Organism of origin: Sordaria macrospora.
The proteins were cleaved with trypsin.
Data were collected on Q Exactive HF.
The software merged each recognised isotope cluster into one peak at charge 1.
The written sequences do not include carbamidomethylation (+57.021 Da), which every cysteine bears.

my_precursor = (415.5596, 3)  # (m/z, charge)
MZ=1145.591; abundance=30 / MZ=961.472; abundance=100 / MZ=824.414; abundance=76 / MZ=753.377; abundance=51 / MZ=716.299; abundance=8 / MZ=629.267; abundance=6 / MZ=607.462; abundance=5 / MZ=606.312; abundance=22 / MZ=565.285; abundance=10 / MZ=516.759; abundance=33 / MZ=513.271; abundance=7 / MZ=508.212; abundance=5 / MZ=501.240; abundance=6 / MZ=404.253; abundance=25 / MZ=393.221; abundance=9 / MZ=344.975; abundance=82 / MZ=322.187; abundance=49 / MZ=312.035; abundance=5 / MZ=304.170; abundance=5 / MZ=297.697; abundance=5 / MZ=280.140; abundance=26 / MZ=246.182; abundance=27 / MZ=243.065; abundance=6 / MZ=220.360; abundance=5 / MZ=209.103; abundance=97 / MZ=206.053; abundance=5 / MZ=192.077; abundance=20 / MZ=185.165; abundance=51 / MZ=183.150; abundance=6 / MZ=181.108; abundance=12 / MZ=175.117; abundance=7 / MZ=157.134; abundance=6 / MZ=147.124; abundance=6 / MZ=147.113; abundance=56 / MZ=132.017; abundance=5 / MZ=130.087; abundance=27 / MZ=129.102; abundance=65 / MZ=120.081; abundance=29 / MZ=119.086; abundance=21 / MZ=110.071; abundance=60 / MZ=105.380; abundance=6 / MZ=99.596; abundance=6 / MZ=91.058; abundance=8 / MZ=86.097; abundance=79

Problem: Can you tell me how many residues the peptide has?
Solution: 12 residues long.

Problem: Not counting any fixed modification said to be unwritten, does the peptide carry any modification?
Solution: None to report.

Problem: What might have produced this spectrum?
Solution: VLAHAFSDSAVK
Confidence in the match: very strong

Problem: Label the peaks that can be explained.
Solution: 147.113 y1 +K, 246.182 y2 +V, 404.253 y4 +SA, 606.312 y6 +SD, 753.377 y7 +F, 824.414 y8 +A, 961.472 y9 +H, 516.759 y10++ +A, 1145.591 y11 +L, 129.102 y1-H2O, 130.087 y1-NH3, 185.165 a2, 181.108 int AH-CO, 209.103 int AH, 280.140 int AHA, 322.187 int LAH, 86.097 L/I immonium, 110.071 H immonium, 120.081 F immonium

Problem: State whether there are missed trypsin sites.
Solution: No.